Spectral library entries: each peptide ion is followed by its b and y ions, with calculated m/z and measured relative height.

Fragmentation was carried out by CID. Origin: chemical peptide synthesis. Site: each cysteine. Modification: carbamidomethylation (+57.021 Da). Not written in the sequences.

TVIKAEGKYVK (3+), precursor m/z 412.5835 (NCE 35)
147.113|3 <y1>
201.123|20 <b2>
297.684|53 <y5++>
314.207|1 <b3>
397.724|9 <y7++>
442.302|2 <b4>
461.771|10 <y8++>
513.340|1 <b5>
518.313|100 <y9++>
545.319|4 <b10++>
567.848|8 <y10++>
594.361|2 <y5>
642.382|15 <b6>
723.404|1 <y6>
794.441|11 <y7>

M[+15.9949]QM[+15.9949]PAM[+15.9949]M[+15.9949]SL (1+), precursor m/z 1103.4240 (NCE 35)
423.137|3 <b3>
513.205|5 <y4>
591.227|7 <b5>
681.295|100 <y6>
738.262|10 <b6>
828.330|27 <y7>
885.297|10 <b7>
956.389|1 <y8>
972.329|10 <b8>

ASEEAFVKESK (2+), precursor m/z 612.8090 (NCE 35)
234.145|55 <y2>
288.119|4 <b3>
363.187|19 <y3>
404.732|4 <y7++>
417.162|14 <b4>
469.253|18 <y8++>
488.199|12 <b5>
491.282|50 <y4>
533.774|55 <y9++>
539.756|1 <b10++>
577.290|65 <y10++>
590.351|55 <y5>
635.267|13 <b6>
734.336|23 <b7>
737.419|88 <y6>
808.456|91 <y7>
862.430|5 <b8>
937.499|45 <y8>
991.473|100 <b9>
1066.542|16 <y9>
1078.505|15 <b10>

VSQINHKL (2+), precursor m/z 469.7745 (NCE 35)
187.108|11 <b2>
260.197|13 <y2>
315.166|9 <b3>
376.724|29 <y6++>
397.256|11 <y3>
404.227|33 <b7++>
420.240|100 <y7++>
428.250|7 <b4>
511.299|26 <y4>
542.293|3 <b5>
624.383|30 <y5>
679.352|13 <b6>
752.441|18 <y6>
807.447|3 <b7>
839.473|10 <y7>

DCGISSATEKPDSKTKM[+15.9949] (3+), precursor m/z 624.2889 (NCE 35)
276.065|8 <b2>
305.665|2 <y5++>
333.086|9 <b3>
411.705|2 <y7++>
446.170|5 <b4>
475.752|5 <y8++>
533.202|2 <b5>
590.798|5 <y10++>
610.323|3 <y5>
631.272|2 <b12++>
669.832|8 <y12++>
713.348|86 <y13++>
769.890|13 <y14++>
789.359|5 <b15++>
798.401|100 <y15++>
822.403|5 <y7>
853.407|3 <b16++>

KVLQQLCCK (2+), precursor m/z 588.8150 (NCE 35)
228.171|7 <b2>
290.633|5 <y4++>
307.143|18 <y2>
341.255|10 <b3>
418.691|2 <y6++>
435.747|2 <b7++>
467.174|33 <y3>
469.313|6 <b4>
475.233|4 <y7++>
515.762|3 <b8++>
524.768|1 <y8++>
580.258|89 <y4>
597.372|3 <b5>
708.317|31 <y5>
710.456|16 <b6>
836.375|40 <y6>
870.487|17 <b7>
949.459|100 <y7>
1030.517|15 <b8>
1048.528|61 <y8>

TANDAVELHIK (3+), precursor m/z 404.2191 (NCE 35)
173.092|11 <b2>
255.674|2 <y4++>
260.197|2 <y2>
320.195|2 <y5++>
369.729|3 <y6++>
397.256|5 <y3>
462.761|5 <y8++>
473.199|6 <b5>
476.230|2 <b9++>
510.340|6 <y4>
519.783|100 <y9++>
555.301|27 <y10++>
639.382|12 <y5>
738.451|3 <y6>
809.488|2 <y7>

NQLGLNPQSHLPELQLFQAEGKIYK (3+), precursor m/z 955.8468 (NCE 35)
310.176|3 <y2>
356.193|8 <b3>
413.214|3 <b4>
423.260|3 <y3>
526.298|5 <b5>
542.295|2 <y9++>
545.275|2 <b10++>
551.355|1 <y4>
598.837|3 <y10++>
601.817|2 <b11++>
608.377|8 <y5>
640.341|6 <b6>
650.344|3 <b12++>
662.867|6 <y11++>
714.865|4 <b13++>
719.409|5 <y12++>
737.394|8 <b7>
771.407|8 <b14++>
783.930|2 <y13++>
808.456|15 <y7>
832.456|26 <y14++>
835.436|12 <b15++>
865.453|6 <b8>
888.998|7 <y15++>
891.979|18 <b16++>
936.515|21 <y8>
965.513|1 <b17++>
1001.044|12 <y17++>
1029.542|5 <b18++>
1065.073|5 <y18++>
1083.583|23 <y9>
1089.544|6 <b10>
1113.599|100 <y19++>
1129.582|11 <b20++>
1158.093|4 <b21++>
1170.621|24 <y20++>
1196.667|11 <y10>
1202.628|11 <b11>
1222.140|6 <b22++>
1227.163|18 <y21++>
1255.674|75 <y22++>
1278.682|17 <b23++>
1299.680|3 <b12>
1312.216|54 <y23++>
1324.726|7 <y11>
1360.214|10 <b24++>
1428.723|2 <b13>
1437.810|1 <y12>
1541.807|3 <b14>
1663.905|8 <y14>
1669.866|1 <b15>

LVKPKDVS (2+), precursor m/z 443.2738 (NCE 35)
205.118|3 <y2>
213.160|28 <b2>
320.145|1 <y3>
337.198|44 <y6++>
341.255|6 <b3>
386.732|12 <y7++>
390.753|38 <b7++>
448.240|3 <y4>
545.293|87 <y5>
566.402|5 <b5>
673.388|100 <y6>
681.429|9 <b6>
772.456|6 <y7>
780.498|7 <b7>

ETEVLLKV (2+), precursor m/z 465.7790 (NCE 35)
231.098|3 <b2>
246.181|100 <y2>
350.734|4 <y6++>
359.265|47 <y3>
360.140|9 <b3>
401.258|3 <y7++>
407.239|25 <b7++>
472.349|59 <y4>
571.418|10 <y5>
572.293|6 <b5>
685.377|20 <b6>
700.460|9 <y6>
813.472|20 <b7>

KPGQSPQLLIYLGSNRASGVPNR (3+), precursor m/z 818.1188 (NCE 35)
283.176|2 <b3>
386.215|4 <y3>
411.235|1 <b4>
485.283|1 <y4>
498.267|2 <b5>
529.279|1 <y10++>
542.305|1 <y5>
557.789|3 <y11++>
614.331|3 <y12++>
629.337|3 <y6>
695.863|8 <y13++>
700.374|4 <y7>
723.378|1 <b7>
741.919|1 <b14++>
752.405|11 <y14++>
798.941|2 <b15++>
808.947|11 <y15++>
865.489|8 <y16++>
876.991|2 <b16++>
912.510|1 <b17++>
929.518|5 <y17++>
949.547|2 <b9>
956.026|2 <b18++>
970.518|4 <y9>
978.045|99 <y18++>
984.537|2 <b19++>
1021.561|60 <y19++>
1034.071|6 <b20++>
1062.631|3 <b10>
1085.590|62 <y20++>
1114.571|100 <y11>
1139.619|8 <b22++>
1162.627|80 <y22++>

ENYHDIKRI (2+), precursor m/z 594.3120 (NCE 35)
244.093|8 <b2>
288.203|15 <y2>
391.238|15 <y6++>
416.298|23 <y3>
472.769|38 <y7++>
528.765|100 <b8++>
529.382|100 <y4>
544.215|8 <b4>
644.409|46 <y5>
659.242|15 <b5>
772.326|8 <b6>
781.468|31 <y6>

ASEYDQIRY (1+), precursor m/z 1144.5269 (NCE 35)
338.182|2 <y2>
451.266|6 <y3>
566.209|3 <b5>
579.325|100 <y4>
694.268|17 <b6>
807.352|7 <b7>
857.415|64 <y6>
963.453|36 <b8>
986.458|4 <y7>
1073.490|2 <y8>